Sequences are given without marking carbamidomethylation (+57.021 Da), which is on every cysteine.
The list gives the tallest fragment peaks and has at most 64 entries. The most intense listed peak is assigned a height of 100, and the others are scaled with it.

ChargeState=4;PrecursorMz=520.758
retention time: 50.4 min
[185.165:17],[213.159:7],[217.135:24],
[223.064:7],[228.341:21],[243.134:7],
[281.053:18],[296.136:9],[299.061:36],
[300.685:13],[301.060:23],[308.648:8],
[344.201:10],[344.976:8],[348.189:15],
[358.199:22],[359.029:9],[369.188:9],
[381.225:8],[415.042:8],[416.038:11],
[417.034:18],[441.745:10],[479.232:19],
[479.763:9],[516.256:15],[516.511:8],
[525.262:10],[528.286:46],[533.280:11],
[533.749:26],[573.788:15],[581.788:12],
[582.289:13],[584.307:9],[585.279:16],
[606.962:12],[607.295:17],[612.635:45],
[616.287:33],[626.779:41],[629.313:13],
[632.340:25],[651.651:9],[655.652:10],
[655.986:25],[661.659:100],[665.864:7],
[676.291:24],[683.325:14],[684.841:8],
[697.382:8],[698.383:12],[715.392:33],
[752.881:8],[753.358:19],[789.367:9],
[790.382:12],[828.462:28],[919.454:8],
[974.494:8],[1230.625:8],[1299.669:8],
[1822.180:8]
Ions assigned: 217.14 -> a2 | 308.65 -> y6 2+ | 348.19 -> y4 | 358.20 -> b6 2+ | 479.23 -> y5 | 516.26 -> precursor-H2O 4+ | 516.51 -> precursor-NH3 4+ | 533.75 -> y10 2+ | 612.64 -> y17 3+ | 616.29 -> y6 | 626.78 -> y12 2+ | 661.66 -> y18 3+ | 683.33 -> y13 2+ | 697.38 -> b6-H2O | 715.39 -> b6 | 753.36 -> y7 | 828.46 -> b7
Best match: PFNRLSIGEGQQHHMGGSK
Confidence: 0.99
PTMs: none
Molecular formula: C88H138N30O27S
Intensity explained: 42%
Backbone bonds with an ion: 9 of 18
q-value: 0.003
Measured neutral mass: 2079.003 Da
Peptide ends: one end was not made by the enzyme

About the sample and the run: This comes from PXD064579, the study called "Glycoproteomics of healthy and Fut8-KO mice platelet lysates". Sample from Mus musculus. The study checks by N-glycoproteomics whether knocking out Fut8, the enzyme that adds core fucose, removes core fucosylation from mouse platelet proteins. Platelet lysates from healthy wild-type mice (n = 3) and Fut8 knockout mice (n = 3) were compared. Sample conditions: material: platelet lysate; extract: HILIC glycopeptide enrichment of tryptic peptides. Digestion: trypsin. Instrument: Orbitrap Exploris 480; fragmentation: HCD.